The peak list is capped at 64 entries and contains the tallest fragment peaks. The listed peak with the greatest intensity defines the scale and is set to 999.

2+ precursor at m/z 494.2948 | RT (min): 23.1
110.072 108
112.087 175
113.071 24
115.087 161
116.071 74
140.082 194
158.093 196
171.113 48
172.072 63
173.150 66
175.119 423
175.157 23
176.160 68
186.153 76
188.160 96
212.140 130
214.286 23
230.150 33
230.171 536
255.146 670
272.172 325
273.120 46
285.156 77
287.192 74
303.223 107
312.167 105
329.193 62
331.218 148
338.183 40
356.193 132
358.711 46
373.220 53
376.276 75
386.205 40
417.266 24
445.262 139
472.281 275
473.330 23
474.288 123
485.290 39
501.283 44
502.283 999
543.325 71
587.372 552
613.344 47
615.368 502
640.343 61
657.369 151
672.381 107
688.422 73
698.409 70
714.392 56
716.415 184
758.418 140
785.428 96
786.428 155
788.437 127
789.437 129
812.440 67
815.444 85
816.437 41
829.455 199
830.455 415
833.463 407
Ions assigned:
| m/z | ion |
|---|---|
| 175.119 | y1 |
| 272.172 | y2 |
| 373.220 | y3 |
| 543.325 | y5 |
| 657.369 | y6 |
| 331.218 | b1 |
| 445.262 | b2 |
| 502.283 | b3 |
| 615.368 | b4 |
| 716.415 | b5 |
| 158.093 | y1-17 |
| 255.146 | y2-17 |
| 356.193 | y3-17 |
| 640.343 | y6-17 |
| 698.409 | b5-18 |
| 303.223 | a1 |
| 417.266 | a2 |
| 474.288 | a3 |
| 587.372 | a4 |
| 688.422 | a5 |
| 485.290 | precursor-18^2 |
| 171.113 | int. GI |
| 172.072 | int. NG |
| 285.156 | int. NGI |
| 386.205 | int. NGIT |
| 112.087 | immonium R-17 |
| 230.171 | tag ion |
Best match: (tmt)-TNGITPR [0.99]
Mods: a TMT 6/10/11-plex tag on the N-terminus
Elemental formula: C39[13C]4H75N12[15N]O13
Calculated mass: 986.5712 Da
Bonds covered: 6 of 6
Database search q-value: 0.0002
Neutral mass: 986.575 Da
Order taken from the database: none

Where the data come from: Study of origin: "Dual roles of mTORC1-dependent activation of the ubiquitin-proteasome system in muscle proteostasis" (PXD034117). Biological source: Mus musculus. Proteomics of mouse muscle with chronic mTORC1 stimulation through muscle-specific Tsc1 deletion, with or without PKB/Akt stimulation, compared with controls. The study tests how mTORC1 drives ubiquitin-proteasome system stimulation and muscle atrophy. Sample conditions: material: skeletal muscle. Proteins were digested with trypsin. Recorded on Q Exactive HF.